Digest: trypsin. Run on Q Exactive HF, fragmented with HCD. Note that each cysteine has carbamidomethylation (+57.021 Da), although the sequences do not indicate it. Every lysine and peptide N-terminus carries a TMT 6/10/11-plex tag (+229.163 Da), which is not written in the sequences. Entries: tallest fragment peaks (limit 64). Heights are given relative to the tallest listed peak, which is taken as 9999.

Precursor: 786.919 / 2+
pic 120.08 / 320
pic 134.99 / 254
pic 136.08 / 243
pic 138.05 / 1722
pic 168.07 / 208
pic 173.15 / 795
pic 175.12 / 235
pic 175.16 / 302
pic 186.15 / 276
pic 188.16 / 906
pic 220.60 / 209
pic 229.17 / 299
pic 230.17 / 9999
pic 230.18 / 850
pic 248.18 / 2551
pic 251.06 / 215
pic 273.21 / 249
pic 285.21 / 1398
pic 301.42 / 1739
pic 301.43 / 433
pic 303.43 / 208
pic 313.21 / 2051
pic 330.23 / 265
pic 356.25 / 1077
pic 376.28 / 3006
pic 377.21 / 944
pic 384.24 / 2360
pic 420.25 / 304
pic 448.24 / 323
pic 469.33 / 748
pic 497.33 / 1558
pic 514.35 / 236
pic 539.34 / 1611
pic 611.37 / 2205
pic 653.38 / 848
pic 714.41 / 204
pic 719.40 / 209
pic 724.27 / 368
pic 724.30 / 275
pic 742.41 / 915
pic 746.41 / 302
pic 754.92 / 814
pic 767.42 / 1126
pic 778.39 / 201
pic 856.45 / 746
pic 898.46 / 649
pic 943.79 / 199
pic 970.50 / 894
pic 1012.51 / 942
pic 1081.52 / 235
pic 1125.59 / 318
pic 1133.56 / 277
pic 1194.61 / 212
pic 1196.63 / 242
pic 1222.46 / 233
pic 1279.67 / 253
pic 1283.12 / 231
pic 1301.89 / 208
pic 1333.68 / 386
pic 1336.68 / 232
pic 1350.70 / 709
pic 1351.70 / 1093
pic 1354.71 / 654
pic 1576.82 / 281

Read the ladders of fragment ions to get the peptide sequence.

The precursor m/z of 786.919 at charge 2+ translates to a neutral mass of 1571.823 Da.

y series (read from the C-terminus; start 19.018, water plus a proton):
y1 376.28: +357.26 = K(+229.16)
y2 539.34: +163.06 = Y
y3 653.38: +114.04 = N
y4 767.42: +114.04 = N
y5 898.46: +131.04 = M
y6 1012.51: +114.05 = N
y7 1125.59: +113.08 = L/I
y8 1196.63: +71.04 = A
Last y ion to MH+: 376.20 = M(+15.99) with the terminal +229.16

Beginning at a proton (1.007), read the b ions from the N-terminus:
b1 377.21: +376.20 = M(+15.99) with the terminal +229.16
b2 448.24: +71.03 = A

Assigned peptide M[Oxidation]ALNMNNYK, theoretical mass 1571.821 Da. Caveat: nothing in these steps tells L from I.

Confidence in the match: 99%
Fragment ions:
  136.08 Imm-Y
  230.17 whole tag
  376.28 y1+
  377.21 b1+
  384.24 b2-CH4SO+
  420.25 a2+
  448.24 b2+
  497.33 b3-CH4SO+
  539.34 y2+
  611.37 b4-CH4SO+
  653.38 y3+
  742.41 b5-CH4SO+
  754.92 parent-CH4SO++
  767.42 y4+
  856.45 b6-CH4SO+
  898.46 y5+
  970.50 b7-CH4SO+
  1012.51 y6+
  1125.59 y7+
  1133.56 b8-CH4SO+
  1196.63 y8+